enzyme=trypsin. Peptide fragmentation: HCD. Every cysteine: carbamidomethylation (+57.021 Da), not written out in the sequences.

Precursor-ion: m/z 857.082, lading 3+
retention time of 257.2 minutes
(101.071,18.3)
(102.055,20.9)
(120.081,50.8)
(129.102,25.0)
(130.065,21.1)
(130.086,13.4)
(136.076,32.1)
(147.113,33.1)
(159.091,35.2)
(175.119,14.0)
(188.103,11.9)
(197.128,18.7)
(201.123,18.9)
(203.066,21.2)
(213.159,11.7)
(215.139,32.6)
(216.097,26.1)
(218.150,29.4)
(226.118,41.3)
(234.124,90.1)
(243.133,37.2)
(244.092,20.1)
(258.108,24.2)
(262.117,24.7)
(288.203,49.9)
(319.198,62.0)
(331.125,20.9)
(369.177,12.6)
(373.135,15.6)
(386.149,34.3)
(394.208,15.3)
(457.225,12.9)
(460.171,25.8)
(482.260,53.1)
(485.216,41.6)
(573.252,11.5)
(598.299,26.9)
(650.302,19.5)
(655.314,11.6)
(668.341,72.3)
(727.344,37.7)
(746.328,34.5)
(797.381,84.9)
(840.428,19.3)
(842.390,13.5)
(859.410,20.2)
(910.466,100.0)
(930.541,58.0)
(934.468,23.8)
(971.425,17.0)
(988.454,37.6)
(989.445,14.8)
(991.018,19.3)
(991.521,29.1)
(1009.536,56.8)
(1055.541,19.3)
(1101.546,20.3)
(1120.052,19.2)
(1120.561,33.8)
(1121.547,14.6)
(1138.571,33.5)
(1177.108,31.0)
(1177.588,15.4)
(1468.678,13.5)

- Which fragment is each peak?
  147.113 -> y1 +K, 218.150 -> y2 +A, 319.198 -> y3 +T, 482.260 -> y4 +Y, 668.341 -> y5 +W, 797.381 -> y6 +E, 910.466 -> y7 +L, 1009.536 -> y8 +V, 1138.571 -> y9 +E, 1468.678 -> y12 +SDQ, 262.117 -> b2 +NF, 746.328 -> b6, 859.410 -> b7 +L, 988.454 -> b8 +E, 1101.546 -> b9 +I, 129.102 -> y1-H2O, 130.086 -> y1-NH3, 201.123 -> y2-NH3, 991.521 -> y8-H2O, 1120.561 -> y9-H2O, 1121.547 -> y9-NH3, 842.390 -> b7-NH3, 971.425 -> b8-NH3, 234.124 -> a2, 203.066 -> int(SD), 213.159 -> int(VL), 215.139 -> int(LE-CO), 216.097 -> int(DQ-CO), 226.118 -> int(PQ), 243.133 -> int(LE), 244.092 -> int(DQ), 258.108 -> int(QE), 331.125 -> int(SDQ), 373.135 -> int(DQE), 386.149 -> int(PQC), 485.216 -> int(PQCV), 598.299 -> int(PQCVL), 727.344 -> int(PQCVLE), 101.071 -> Imm-Q, 102.055 -> Imm-E, 120.081 -> Imm-F, 136.076 -> Imm-Y, 159.091 -> Imm-W

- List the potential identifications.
  NFPQCVLEISDQEVLEWYTAK
Confidence in the match: 99%

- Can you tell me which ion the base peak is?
  That peak, m/z 910.466, is y7: the last 7 residues (LEWYTAK), charge 1+.